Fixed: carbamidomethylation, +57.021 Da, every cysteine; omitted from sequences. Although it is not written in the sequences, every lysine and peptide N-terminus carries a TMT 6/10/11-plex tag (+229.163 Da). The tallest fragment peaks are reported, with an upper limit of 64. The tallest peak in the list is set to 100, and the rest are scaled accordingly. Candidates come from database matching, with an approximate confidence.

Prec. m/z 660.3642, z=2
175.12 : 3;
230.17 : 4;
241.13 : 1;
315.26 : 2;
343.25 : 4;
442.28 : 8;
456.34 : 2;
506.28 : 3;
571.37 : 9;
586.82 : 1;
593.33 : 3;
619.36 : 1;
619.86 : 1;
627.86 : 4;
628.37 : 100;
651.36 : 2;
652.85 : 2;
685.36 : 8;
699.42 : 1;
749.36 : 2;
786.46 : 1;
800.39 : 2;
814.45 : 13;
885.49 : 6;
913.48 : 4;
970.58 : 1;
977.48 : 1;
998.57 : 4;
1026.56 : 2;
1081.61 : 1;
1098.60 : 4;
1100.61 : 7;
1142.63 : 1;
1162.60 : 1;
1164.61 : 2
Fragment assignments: {"y(1) +R": 175.12, "y(4) +ALM[+15.9949]": 506.28, "y(7) +GAD": 749.36, "y(9) +LD": 977.48, "b(1) +L": 343.25, "b(2) +L": 456.34, "b(3) +D": 571.37, "b(5) +GA": 699.42, "b(6) +D": 814.45, "b(7) +A": 885.49, "b(8) +L": 998.57, "y(4)-CH4SO": 442.28, "y(7)-CH4SO": 685.36, "y(8)-CH4SO": 800.39, "y(9)-CH4SO": 913.48, "b(9)-CH4SO": 1081.61, "a(1)": 315.26, "a(6)": 786.46, "a(8)": 970.58, "precursor-CH4SO²⁺": 628.37, "precursor-H2O²⁺": 651.36, "tag ion": 230.17}
Possible peptides:
- LLDGADALM[+15.9949]R - almost certain
Monoisotopic mass: 1318.7118 Da | Intensity explained: 86% | Neutral mass: 1318.714 Da

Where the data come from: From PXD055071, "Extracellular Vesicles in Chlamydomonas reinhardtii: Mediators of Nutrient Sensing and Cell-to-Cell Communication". Biological source: Chlamydomonas reinhardtii. Conditions of this sample: material: extracellular vesicles from culture medium. enzyme=trypsin. MS2 spectra: HCD, acquired on Orbitrap Fusion.